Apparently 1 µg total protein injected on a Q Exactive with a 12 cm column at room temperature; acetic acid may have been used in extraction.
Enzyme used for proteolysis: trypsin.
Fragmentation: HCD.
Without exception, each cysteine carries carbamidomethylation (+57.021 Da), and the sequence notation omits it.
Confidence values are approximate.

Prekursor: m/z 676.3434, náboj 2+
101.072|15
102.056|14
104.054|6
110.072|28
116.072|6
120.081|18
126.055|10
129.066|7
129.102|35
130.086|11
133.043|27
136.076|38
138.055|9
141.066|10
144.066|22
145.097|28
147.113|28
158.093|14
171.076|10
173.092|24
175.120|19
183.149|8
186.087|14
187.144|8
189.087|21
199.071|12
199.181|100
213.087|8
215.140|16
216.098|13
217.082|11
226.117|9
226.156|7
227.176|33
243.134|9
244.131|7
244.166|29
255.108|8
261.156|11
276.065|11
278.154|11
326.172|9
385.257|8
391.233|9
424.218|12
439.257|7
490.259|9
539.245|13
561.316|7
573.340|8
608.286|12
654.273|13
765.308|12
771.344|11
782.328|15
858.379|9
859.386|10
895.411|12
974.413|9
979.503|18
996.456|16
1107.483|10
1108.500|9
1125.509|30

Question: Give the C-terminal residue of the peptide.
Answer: K, that is, lysine.

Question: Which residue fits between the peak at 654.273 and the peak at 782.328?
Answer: The distance between the peaks is 128.055, which fits the residue mass of glutamine (Q), 128.059.

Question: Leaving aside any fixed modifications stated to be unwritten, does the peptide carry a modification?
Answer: No, none.

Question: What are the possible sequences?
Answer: IIETIQDDYNK
Est. probability: 0.99

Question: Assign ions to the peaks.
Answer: 199.181 a2, 136.076 Imm-Y, 129.102 y1-H2O, 227.176 b2, 1125.509 y9, 147.113 y1, 996.456 y8, 782.328 y6, 101.072 Imm-Q, 102.056 Imm-E, 539.245 y4, 654.273 y5, 895.411 y7, 765.308 y6-NH3, 424.218 y3, 261.156 y2, 130.086 y1-NH3, 1107.483 y9-H2O, 244.131 y2-NH3, 439.257 b4-H2O

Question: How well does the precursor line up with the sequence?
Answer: Theoretical m/z 676.3406; mass error +4.1 ppm.